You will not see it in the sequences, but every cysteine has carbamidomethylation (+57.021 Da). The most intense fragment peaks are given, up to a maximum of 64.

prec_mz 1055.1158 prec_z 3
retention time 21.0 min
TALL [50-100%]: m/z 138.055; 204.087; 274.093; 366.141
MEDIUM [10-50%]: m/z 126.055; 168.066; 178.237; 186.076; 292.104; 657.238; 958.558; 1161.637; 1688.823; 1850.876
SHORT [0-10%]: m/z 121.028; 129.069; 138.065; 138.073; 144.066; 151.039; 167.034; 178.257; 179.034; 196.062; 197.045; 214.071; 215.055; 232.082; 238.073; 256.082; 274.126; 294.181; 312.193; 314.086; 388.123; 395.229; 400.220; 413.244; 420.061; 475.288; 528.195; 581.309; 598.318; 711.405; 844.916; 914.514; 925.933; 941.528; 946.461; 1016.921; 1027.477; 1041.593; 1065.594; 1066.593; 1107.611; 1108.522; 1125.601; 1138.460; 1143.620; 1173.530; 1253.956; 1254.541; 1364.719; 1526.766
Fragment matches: y4 at 475.29, b3 +TPL at 312.19, b4 +T at 413.24, b6 +AN at 598.32, b7 +I at 711.41, b3-H2O at 294.18, b4-H2O at 395.23, oxonium HexNAc fragment at 138.06, oxonium HexNAc fragment at 144.07, oxonium HexNAc-2H2O at 168.07, oxonium HexNAc-H2O at 186.08, oxonium HexNAc at 204.09, oxonium NeuAc-H2O at 274.09, oxonium NeuAc at 292.10, oxonium HexHexNAc at 366.14, oxonium Hex2HexNAc at 528.20, oxonium HexHexNAcNeuAc at 657.24, Y4^2 at 844.92, Y5^2 at 925.93, Y0 at 958.56, Y1 at 1161.64, Y2 at 1364.72, Y3 at 1526.77, Y4 at 1688.82, Y5 at 1850.88, internal LTAN at 400.22
Best match: TPLTAN(HexNAc4Hex5NeuAc2)ITK
ID confidence: good
Mods: an N-glycan of composition HexNAc4Hex5NeuAc2 on N6; Molecular formula: C126H211N17O75; Calculated monoisotopic mass: 3162.3219 Da; Precursor error: +1.1 ppm; Observed mass: 3162.326 Da

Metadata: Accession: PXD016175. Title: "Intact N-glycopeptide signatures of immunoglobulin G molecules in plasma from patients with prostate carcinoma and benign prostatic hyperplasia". Sample origin: Homo sapiens. Sample details: material: blood plasma, purified IgG; clinical group: prostate carcinoma; extract: HILIC N-glycopeptide enrichment. Proteins were digested with trypsin. Mass spectrometer Orbitrap Fusion Lumos, fragmentation HCD.